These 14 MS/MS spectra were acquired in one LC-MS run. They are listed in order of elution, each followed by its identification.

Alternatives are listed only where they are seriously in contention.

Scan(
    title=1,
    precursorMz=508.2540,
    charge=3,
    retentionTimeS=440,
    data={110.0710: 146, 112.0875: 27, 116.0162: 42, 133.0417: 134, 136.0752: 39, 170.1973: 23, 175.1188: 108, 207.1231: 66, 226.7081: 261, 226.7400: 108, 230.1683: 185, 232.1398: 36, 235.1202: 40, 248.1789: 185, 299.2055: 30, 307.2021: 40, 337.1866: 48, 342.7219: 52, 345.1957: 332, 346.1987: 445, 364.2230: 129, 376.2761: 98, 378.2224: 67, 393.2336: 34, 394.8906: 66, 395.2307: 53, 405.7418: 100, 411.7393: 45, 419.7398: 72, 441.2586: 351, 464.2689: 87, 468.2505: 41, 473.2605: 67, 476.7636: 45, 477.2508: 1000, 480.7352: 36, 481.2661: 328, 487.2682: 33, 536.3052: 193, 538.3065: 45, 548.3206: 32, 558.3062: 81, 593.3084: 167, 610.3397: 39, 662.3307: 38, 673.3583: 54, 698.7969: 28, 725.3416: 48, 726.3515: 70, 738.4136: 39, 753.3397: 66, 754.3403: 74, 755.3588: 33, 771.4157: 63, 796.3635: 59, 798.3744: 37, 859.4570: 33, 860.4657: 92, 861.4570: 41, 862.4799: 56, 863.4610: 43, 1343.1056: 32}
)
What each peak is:
y1: 376.2761
y2: 536.3052
y3: 673.3583
y3^2: 337.1866
b1: 393.2336
b2: 464.2689
b3: 593.3084
b4: 753.3397
a4: 725.3416
imm(H): 110.0710
imm(C(cam)): 133.0417
imm(Y): 136.0752
cleaved tag: 230.1683
Best match: [TMT6plex]-YAEC[Carbamidomethyl]PHC[Carbamidomethyl]K[TMT6plex], 90%
Mods: a TMT 6/10/11-plex tag on the N-terminus, carbamidomethylation on C4, carbamidomethylation on C7 and a TMT 6/10/11-plex tag on K8 | Molecular formula: C60[13C]8H105N15[15N]2O18S2

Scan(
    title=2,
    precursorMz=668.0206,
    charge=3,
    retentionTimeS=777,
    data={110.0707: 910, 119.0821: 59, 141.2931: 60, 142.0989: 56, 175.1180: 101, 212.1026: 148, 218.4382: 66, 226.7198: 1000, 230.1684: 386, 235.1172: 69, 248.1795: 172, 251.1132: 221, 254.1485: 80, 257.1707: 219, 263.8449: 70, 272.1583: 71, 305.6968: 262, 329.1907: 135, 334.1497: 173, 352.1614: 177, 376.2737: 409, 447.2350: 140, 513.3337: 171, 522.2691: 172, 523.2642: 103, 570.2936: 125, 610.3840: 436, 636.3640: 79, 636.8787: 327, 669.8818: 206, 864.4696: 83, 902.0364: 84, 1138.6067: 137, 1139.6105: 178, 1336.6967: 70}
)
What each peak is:
y1: 376.2737
y2: 513.3337
y2^2: 257.1707
y3: 610.3840
y3^2: 305.6968
y8: 1138.6067
b2: 251.1132
b3: 352.1614
b5: 522.2691
b3-18: 334.1497
b4-18: 447.2350
int(PN): 212.1026
int(PH): 235.1172
int(TLG-18): 254.1485
int(TLG): 272.1583
imm(H): 110.0707
cleaved tag: 230.1684
b5+i: 523.2642
y8+i: 1139.6105
Best match: [Acetyl]-AHTLGLTQPNSTEPHK[TMT6plex], 90%
Mods: acetylation on the N-terminus and a TMT 6/10/11-plex tag on K16 | Molecular formula: C84[13C]4H141N24[15N]O28

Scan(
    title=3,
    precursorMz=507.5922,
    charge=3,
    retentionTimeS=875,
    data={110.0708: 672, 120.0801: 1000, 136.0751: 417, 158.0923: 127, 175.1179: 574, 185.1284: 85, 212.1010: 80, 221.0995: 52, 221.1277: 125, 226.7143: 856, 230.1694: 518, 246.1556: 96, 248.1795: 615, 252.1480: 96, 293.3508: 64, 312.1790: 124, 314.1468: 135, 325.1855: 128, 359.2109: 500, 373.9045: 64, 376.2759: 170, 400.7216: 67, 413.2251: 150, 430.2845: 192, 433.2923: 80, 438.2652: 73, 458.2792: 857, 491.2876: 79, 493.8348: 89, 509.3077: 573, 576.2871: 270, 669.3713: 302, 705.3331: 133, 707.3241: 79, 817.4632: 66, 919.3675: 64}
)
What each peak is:
y1: 175.1179
y2: 312.1790
y3: 413.2251
y4: 576.2871
y5: 705.3331
b1: 359.2109
b2: 458.2792
b4: 669.3713
y1-17: 158.0923
a2: 430.2845
int(PN): 212.1010
imm(H): 110.0708
imm(F): 120.0801
imm(Y): 136.0751
cleaved tag: 230.1694
Best match: [TMT6plex]-EVPNFEYTHR, 99%
Mods: a TMT 6/10/11-plex tag on the N-terminus | Molecular formula: C66[13C]4H102N17[15N]O20

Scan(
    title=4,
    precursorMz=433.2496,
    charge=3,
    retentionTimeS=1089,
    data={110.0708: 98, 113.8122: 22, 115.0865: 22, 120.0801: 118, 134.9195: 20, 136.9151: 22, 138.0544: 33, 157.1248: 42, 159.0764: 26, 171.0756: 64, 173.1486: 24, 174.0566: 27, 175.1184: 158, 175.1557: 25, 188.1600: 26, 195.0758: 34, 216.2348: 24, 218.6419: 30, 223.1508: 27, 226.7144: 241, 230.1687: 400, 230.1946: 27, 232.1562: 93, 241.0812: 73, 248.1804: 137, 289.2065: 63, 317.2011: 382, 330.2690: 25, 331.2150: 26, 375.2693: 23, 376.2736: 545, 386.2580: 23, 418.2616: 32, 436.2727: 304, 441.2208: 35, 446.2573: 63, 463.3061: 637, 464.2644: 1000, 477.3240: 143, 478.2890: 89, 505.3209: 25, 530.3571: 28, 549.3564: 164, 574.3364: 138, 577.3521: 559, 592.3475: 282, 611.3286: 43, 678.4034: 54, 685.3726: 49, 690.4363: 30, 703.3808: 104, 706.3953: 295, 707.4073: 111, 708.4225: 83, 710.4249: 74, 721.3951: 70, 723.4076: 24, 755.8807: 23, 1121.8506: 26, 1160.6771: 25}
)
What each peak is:
y1: 376.2736
y2: 463.3061
y2^2: 232.1562
y3: 592.3475
y4: 721.3951
b1: 317.2011
b2: 464.2644
b3: 577.3521
b4: 706.3953
y2-18^2: 223.1508
y3-18: 574.3364
y4-18: 703.3808
b2-18: 446.2573
a1: 289.2065
a2: 436.2727
a3: 549.3564
a4: 678.4034
imm(F): 120.0801
cleaved tag: 230.1687
b4+i: 707.4073
b4+2i: 708.4225
Best match: [TMT6plex]-SFIEESK[TMT6plex], 99%
Mods: a TMT 6/10/11-plex tag on the N-terminus and a TMT 6/10/11-plex tag on K7 | Molecular formula: C53[13C]8H98N10[15N]2O18

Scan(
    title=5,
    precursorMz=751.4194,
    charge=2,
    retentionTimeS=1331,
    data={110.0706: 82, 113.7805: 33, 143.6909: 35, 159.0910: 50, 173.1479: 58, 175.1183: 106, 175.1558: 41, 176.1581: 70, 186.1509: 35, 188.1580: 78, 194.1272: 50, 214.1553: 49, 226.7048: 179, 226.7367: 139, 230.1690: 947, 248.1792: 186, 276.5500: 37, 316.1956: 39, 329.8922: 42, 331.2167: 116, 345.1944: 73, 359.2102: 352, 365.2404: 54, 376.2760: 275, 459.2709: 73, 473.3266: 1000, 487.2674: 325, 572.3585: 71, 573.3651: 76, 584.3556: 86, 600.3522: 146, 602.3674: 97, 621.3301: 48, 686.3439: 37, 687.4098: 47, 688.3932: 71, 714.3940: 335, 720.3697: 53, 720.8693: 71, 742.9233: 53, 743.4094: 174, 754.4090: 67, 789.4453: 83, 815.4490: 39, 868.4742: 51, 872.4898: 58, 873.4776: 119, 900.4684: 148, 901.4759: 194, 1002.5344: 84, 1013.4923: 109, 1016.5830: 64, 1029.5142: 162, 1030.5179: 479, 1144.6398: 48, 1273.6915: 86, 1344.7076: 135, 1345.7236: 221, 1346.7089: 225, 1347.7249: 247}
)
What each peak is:
y1: 376.2760
y2: 473.3266
y3: 602.3674
b1: 359.2102
b2: 487.2674
b3: 600.3522
b4: 714.3940
b5: 900.4684
b6: 1029.5142
y3-18: 584.3556
a1: 331.2167
a2: 459.2709
a3: 572.3585
a5: 872.4898
imm(W): 159.0910
cleaved tag: 230.1690
Best match: [TMT6plex]-EQLNWEPK[TMT6plex], 99%
Mods: a TMT 6/10/11-plex tag on the N-terminus and a TMT 6/10/11-plex tag on K8 | Molecular formula: C63[13C]8H110N14[15N]2O19

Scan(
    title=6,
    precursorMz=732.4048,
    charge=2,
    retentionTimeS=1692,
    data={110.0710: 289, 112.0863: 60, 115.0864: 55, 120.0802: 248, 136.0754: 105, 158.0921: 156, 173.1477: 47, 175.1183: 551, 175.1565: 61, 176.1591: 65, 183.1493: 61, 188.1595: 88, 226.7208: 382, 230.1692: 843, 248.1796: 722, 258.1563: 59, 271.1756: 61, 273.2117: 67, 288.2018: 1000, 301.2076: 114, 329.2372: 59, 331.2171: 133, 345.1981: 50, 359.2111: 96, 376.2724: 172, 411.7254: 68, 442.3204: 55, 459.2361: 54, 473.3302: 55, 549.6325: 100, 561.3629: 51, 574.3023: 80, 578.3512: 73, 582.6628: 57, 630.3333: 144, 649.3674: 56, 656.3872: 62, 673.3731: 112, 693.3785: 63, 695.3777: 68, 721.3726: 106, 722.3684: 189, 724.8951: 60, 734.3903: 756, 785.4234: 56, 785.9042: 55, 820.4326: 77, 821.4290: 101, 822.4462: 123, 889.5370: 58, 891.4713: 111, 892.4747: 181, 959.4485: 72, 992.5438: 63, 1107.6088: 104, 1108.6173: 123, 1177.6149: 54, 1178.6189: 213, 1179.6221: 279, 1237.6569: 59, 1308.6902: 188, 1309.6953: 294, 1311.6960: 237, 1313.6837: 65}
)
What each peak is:
y1: 175.1183
y2: 288.2018
b1: 359.2111
b4: 574.3023
b5: 721.3726
b6: 820.4326
b7: 891.4713
y1-17: 158.0921
y2-17: 271.1756
a1: 331.2171
a5: 693.3785
imm(R-17): 112.0863
imm(F): 120.0802
cleaved tag: 230.1692
Best match: [TMT6plex]-EGTGFVAVADLR, 99%
Mods: a TMT 6/10/11-plex tag on the N-terminus | Molecular formula: C62[13C]4H107N16[15N]O20

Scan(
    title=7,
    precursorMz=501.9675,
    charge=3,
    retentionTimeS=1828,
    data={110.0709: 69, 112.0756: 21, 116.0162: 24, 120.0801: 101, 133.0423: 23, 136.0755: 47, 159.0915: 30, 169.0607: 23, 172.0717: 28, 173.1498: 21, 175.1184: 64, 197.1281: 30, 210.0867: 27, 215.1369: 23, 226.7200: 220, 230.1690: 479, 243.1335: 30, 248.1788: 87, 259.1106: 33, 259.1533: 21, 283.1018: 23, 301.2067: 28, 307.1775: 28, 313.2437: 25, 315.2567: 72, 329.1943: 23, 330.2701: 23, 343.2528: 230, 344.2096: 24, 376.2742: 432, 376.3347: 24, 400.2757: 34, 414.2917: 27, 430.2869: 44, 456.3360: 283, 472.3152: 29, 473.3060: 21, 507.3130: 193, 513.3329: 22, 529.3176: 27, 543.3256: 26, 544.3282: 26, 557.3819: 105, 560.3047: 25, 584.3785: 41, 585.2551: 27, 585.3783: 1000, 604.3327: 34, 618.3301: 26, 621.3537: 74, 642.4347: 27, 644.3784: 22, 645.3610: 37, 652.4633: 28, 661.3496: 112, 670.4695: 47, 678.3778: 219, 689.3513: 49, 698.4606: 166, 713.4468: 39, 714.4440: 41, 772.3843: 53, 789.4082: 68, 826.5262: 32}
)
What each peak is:
y1: 376.2742
y2: 507.3130
y3: 621.3537
y4: 678.3778
y6^3: 307.1775
b1: 343.2528
b2: 456.3360
b3: 585.3783
b4: 698.4606
b5: 826.5262
y3-17: 604.3327
y4-17: 661.3496
y5-17: 789.4082
a1: 315.2567
a3: 557.3819
a4: 670.4695
int(GN): 172.0717
int(LE-28): 215.1369
int(LE): 243.1335
cleaved tag: 230.1690
Best match: [TMT6plex]-LLEIQGNMK[TMT6plex], 99%
Mods: a TMT 6/10/11-plex tag on the N-terminus and a TMT 6/10/11-plex tag on K9 | Molecular formula: C61[13C]8H120N14[15N]2O18S

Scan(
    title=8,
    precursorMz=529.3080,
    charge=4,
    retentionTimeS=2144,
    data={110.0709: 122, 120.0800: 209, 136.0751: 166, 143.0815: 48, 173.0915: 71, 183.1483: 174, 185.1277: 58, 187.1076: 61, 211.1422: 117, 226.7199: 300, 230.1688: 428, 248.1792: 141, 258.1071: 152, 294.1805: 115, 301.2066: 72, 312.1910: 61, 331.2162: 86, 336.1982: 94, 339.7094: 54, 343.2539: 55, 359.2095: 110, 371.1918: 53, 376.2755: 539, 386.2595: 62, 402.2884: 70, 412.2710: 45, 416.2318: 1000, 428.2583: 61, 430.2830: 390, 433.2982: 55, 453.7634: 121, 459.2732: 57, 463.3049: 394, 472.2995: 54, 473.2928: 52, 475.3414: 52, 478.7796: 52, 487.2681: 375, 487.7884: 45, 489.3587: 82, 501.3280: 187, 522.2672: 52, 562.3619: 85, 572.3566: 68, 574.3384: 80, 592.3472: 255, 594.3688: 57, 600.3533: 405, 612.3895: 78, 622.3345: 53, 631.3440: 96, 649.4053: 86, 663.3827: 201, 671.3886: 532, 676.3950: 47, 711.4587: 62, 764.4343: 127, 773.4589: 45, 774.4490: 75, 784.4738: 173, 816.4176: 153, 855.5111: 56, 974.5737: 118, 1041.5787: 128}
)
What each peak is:
y1: 376.2755
y2: 463.3049
y3: 592.3472
y4: 663.3827
y5: 764.4343
y7: 974.5737
y7^2: 487.7884
b1: 359.2095
b2: 487.2681
b3: 600.3533
b4: 671.3886
b5: 784.4738
b6: 855.5111
b8: 1041.5787
y3-18: 574.3384
y7-18^2: 478.7796
a1: 331.2162
a2: 459.2732
a3: 572.3566
int(AA): 143.0815
int(TA): 173.0915
int(PL-28): 183.1483
int(LA): 185.1277
int(PL): 211.1422
int(AAD): 258.1071
int(PLT-18): 294.1805
int(PLT): 312.1910
int(LAAD): 371.1918
cleaved tag: 230.1688
Best match: [TMT6plex]-EQLALAADVPLTAESK[TMT6plex], 99%
Mods: a TMT 6/10/11-plex tag on the N-terminus and a TMT 6/10/11-plex tag on K16 | Molecular formula: C88[13C]8H162N20[15N]2O30 | Protein's organism: Arabidopsis thaliana

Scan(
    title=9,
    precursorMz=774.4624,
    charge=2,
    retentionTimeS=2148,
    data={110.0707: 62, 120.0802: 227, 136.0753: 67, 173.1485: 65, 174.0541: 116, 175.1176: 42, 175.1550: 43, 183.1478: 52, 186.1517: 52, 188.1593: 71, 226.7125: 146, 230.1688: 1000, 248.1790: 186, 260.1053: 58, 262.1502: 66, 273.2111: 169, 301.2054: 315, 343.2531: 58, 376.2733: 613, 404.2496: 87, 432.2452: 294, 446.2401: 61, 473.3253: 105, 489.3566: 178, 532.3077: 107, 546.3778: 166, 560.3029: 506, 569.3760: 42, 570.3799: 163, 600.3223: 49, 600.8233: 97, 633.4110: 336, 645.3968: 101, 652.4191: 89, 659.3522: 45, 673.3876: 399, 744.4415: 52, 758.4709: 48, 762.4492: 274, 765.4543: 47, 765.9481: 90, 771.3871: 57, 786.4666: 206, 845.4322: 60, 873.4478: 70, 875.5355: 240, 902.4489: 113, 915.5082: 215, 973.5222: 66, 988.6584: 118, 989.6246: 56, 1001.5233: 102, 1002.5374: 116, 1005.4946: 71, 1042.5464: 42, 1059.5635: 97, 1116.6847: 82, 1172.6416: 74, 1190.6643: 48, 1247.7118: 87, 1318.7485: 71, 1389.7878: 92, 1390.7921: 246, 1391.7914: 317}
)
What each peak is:
y1: 376.2733
y2: 489.3566
y3: 546.3778
y4: 633.4110
y5: 762.4492
y6: 875.5355
y8: 1116.6847
y9: 1247.7118
b1: 301.2054
b2: 432.2452
b3: 560.3029
b4: 673.3876
b5: 786.4666
b6: 915.5082
b7: 1002.5374
b8: 1059.5635
b9: 1172.6416
y5-18: 744.4415
b8-17: 1042.5464
a1: 273.2111
a2: 404.2496
a3: 532.3077
a4: 645.3968
a5: 758.4709
prec-18^2: 765.4543
prec-17^2: 765.9481
int(MQ): 260.1053
cleaved tag: 230.1688
Best match: [TMT6plex]-AMQLLESGLK[TMT6plex], 99%
Mods: a TMT 6/10/11-plex tag on the N-terminus and a TMT 6/10/11-plex tag on K10 | Molecular formula: C63[13C]8H124N14[15N]2O19S

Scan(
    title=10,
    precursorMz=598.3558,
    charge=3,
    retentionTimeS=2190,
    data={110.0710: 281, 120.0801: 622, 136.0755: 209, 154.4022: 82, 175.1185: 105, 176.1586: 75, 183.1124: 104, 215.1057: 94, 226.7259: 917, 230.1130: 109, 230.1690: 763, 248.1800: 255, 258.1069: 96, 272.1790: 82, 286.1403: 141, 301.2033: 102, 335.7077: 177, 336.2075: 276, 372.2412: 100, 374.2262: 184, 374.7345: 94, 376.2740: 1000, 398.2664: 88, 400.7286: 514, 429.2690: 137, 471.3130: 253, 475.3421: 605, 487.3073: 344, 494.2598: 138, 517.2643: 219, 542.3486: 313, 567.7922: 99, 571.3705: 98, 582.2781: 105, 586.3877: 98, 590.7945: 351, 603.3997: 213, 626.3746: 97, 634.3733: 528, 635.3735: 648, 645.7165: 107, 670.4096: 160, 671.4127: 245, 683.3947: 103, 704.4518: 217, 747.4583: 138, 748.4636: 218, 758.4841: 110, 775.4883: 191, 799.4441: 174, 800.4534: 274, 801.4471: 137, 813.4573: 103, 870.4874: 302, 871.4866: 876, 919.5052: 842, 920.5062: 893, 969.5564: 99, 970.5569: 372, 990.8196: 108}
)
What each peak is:
y1: 376.2740
y2: 475.3421
y3: 603.3997
y4: 704.4518
y5: 775.4883
b2: 374.2262
b3: 487.3073
b4: 634.3733
b5: 747.4583
b7: 919.5052
y6-17^2: 429.2690
int(LGD): 286.1403
imm(F): 120.0801
cleaved tag: 230.1690
b7+i: 920.5062
Best match: [TMT6plex]-GSLFLGDVATQVK[TMT6plex], 99%
Mods: a TMT 6/10/11-plex tag on the N-terminus and a TMT 6/10/11-plex tag on K13 | Molecular formula: C76[13C]8H139N17[15N]2O23

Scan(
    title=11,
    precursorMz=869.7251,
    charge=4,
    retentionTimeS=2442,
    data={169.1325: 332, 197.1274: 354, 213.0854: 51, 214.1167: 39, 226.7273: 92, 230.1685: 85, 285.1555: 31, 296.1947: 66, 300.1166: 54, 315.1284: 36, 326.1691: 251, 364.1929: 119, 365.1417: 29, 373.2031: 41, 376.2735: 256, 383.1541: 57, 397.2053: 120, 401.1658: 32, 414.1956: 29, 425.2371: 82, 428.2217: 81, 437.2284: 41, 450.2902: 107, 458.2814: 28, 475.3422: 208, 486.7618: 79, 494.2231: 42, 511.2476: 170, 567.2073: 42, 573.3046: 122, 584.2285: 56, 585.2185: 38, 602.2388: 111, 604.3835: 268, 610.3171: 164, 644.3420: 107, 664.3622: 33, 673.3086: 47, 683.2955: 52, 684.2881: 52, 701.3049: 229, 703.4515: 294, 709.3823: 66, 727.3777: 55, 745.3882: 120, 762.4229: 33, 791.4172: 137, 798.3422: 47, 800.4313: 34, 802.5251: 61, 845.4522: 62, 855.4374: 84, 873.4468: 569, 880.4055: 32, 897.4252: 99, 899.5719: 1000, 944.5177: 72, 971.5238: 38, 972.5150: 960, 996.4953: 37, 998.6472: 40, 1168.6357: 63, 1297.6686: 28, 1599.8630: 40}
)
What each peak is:
y1: 376.2735
y2: 475.3422
y3: 604.3835
y4: 703.4515
y5: 802.5251
y6: 899.5719
y6^2: 450.2902
y7: 998.6472
y13: 1599.8630
y13^2: 800.4313
b2: 458.2814
b3: 573.3046
b4: 644.3420
b5: 745.3882
b6: 873.4468
b7: 972.5150
b9: 1168.6357
b10: 1297.6686
b5-18: 727.3777
b6-18: 855.4374
a6: 845.4522
a7: 944.5177
int(VP-28): 169.1325
int(VP): 197.1274
int(PD): 213.0854
int(NV): 214.1167
int(ANV): 285.1555
int(VPV): 296.1947
int(PDS): 300.1166
int(EAN): 315.1284
int(PVE): 326.1691
int(PVEA): 397.2053
int(PDST): 401.1658
int(VEAN): 414.1956
int(VPVE): 425.2371
int(PVEAN): 511.2476
int(PDSTSN): 602.2388
int(PVEANV): 610.3171
cleaved tag: 230.1685
Best match: [TMT6plex]-EVDATQVPVEANVVPVPDSTSNVPVVEVK[TMT6plex], 99%
Mods: a TMT 6/10/11-plex tag on the N-terminus and a TMT 6/10/11-plex tag on K29 | Molecular formula: C148[13C]8H257N35[15N]2O51

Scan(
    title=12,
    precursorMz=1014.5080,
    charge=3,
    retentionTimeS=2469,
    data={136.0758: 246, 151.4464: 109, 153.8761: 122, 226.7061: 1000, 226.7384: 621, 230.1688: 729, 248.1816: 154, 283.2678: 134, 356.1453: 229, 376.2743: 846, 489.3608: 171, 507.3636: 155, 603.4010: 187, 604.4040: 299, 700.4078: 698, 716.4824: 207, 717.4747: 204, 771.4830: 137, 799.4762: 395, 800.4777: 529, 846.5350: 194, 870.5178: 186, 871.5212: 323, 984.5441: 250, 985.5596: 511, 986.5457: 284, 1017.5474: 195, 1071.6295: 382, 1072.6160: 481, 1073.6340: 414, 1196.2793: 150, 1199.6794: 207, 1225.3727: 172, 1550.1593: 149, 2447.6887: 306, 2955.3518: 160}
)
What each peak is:
y1: 376.2743
y2: 489.3608
y3: 603.4010
y4: 716.4824
y7: 1071.6295
b4: 700.4078
b5: 799.4762
b6: 870.5178
b7: 984.5441
a5: 771.4830
int(PEE): 356.1453
imm(Y): 136.0758
cleaved tag: 230.1688
y7+i: 1072.6160
y7+2i: 1073.6340
Best match: [TMT6plex]-LLEDVANVDC[Carbamidomethyl]SYNM[Oxidation]TPEELNIK[TMT6plex], 90%
Mods: a TMT 6/10/11-plex tag on the N-terminus, carbamidomethylation on C10, oxidation on M14 and a TMT 6/10/11-plex tag on K22 | Molecular formula: C125[13C]8H215N29[15N]2O45S2 | Protein's organism: Arabidopsis thaliana

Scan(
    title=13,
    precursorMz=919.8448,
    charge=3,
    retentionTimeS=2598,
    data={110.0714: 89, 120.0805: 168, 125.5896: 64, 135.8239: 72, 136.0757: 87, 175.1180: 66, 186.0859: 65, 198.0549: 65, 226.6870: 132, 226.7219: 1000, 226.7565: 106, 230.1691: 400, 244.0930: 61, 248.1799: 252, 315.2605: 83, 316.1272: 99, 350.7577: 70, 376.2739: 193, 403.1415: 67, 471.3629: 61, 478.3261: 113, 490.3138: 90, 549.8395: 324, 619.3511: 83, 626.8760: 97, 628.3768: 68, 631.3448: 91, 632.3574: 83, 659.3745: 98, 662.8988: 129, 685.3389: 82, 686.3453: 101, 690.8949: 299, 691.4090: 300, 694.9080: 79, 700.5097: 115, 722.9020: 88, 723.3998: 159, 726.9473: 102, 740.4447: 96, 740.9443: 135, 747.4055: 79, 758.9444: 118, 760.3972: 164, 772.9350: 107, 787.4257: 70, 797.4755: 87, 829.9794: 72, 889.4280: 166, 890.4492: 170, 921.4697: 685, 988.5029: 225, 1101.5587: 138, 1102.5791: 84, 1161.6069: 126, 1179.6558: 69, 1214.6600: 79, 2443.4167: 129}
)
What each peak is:
y1: 175.1180
y7: 631.3448
y8: 760.3972
y9: 889.4280
y10: 988.5029
y11: 1101.5587
y12: 1214.6600
b2: 700.5097
b2^2: 350.7577
b5^2: 549.8395
b9^2: 722.9020
a1: 315.2605
cleaved tag: 230.1691
y11+i: 1102.5791
Best match: [TMT6plex]-LK[TMT6plex]PWDM[Oxidation]AAGVLIVEEAGGAVTR, 90%
Mods: a TMT 6/10/11-plex tag on the N-terminus, a TMT 6/10/11-plex tag on K2 and oxidation on M6 | Molecular formula: C118[13C]8H207N29[15N]2O35S

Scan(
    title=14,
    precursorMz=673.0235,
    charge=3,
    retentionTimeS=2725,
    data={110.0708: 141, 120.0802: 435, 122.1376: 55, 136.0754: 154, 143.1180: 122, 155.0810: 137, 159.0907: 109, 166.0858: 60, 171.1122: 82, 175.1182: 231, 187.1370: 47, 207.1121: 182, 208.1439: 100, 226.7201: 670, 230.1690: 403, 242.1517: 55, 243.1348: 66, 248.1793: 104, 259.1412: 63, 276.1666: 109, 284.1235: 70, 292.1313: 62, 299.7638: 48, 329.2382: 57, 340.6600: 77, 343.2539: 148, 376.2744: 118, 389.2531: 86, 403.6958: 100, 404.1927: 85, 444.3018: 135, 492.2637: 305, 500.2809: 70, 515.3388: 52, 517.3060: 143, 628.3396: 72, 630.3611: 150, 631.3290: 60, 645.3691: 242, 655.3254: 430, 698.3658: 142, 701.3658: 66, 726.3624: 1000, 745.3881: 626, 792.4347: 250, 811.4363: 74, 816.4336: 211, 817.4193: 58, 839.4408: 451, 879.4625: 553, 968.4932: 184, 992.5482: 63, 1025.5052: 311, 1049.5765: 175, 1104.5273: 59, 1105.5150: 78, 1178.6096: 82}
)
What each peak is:
y1: 175.1182
y2: 276.1666
y3: 389.2531
y4: 517.3060
y5: 645.3691
y6: 792.4347
y7: 879.4625
y8: 992.5482
y9: 1049.5765
y10: 1178.6096
b2: 492.2637
b3: 655.3254
b4: 726.3624
b5: 839.4408
b6: 968.4932
b7: 1025.5052
y2-17: 259.1412
y4-17: 500.2809
y5-17: 628.3396
a4: 698.3658
int(GI-28): 143.1180
int(GI): 171.1122
int(QL): 242.1517
int(LE): 243.1348
int(FQQ): 404.1927
imm(F): 120.0802
imm(Y): 136.0754
cleaved tag: 230.1690
Best match: [TMT6plex]-FDYALEGISFQQLTR, 99%
Mods: a TMT 6/10/11-plex tag on the N-terminus | Molecular formula: C90[13C]4H142N21[15N]O27

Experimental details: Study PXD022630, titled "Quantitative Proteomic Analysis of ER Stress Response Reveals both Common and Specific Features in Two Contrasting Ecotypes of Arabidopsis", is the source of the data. The sample was sourced from Arabidopsis thaliana. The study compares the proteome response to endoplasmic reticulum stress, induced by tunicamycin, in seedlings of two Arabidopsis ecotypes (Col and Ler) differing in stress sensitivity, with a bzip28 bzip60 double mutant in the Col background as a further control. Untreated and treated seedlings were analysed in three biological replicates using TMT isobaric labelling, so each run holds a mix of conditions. Experimental condition: material: whole seedlings. The proteins underwent trypsin digestion. Which instrument and fragmentation? Q Exactive and HCD.